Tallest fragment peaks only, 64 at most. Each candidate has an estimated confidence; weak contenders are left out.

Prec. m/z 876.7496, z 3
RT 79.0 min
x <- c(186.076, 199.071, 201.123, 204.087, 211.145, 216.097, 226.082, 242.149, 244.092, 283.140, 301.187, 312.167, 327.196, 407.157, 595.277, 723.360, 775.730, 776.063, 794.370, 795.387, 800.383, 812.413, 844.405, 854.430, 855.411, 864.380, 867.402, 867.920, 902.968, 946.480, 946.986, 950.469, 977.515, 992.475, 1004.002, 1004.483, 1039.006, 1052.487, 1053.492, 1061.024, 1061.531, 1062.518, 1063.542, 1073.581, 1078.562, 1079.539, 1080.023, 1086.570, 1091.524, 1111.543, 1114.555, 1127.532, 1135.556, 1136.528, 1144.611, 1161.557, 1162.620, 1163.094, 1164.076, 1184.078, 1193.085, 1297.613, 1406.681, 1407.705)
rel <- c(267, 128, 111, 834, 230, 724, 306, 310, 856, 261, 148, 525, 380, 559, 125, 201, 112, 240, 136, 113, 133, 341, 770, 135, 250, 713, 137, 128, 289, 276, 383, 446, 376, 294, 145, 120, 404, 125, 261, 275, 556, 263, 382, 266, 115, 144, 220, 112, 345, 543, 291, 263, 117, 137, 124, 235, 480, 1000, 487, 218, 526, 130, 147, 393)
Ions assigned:
595.277  y(5)
864.380  y(8)
992.475  y(9)
1091.524  y(10)
1406.681  y(13)
902.968  y(17)²⁺
946.480  y(18)²⁺
1004.002  y(19)²⁺
1061.024  y(20)²⁺
1111.543  y(21)²⁺
1193.085  y(22)²⁺
244.092  b(2)
407.157  b(3)
201.123  y(2)-NH3
800.383  y(8)-CH4SO
1184.078  y(22)-H2O²⁺
226.082  b(2)-H2O
216.097  a(2)
855.411  precursor-CH4SO³⁺
946.986  y(18)²⁺ isotope
1061.531  y(20)²⁺ isotope
Ranking:
- NEYTNDSSVVLTDVVKPGDTM[+15.9949]EAK | high, 90%
Mods: oxidation on M21
Monoisotopic mass: 2627.2272 Da
Intensity explained: 39%
Order taken from the database: N1-E2, S8-L11, T12-V14, P17-D19, T20-K24

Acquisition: Digest: trypsin.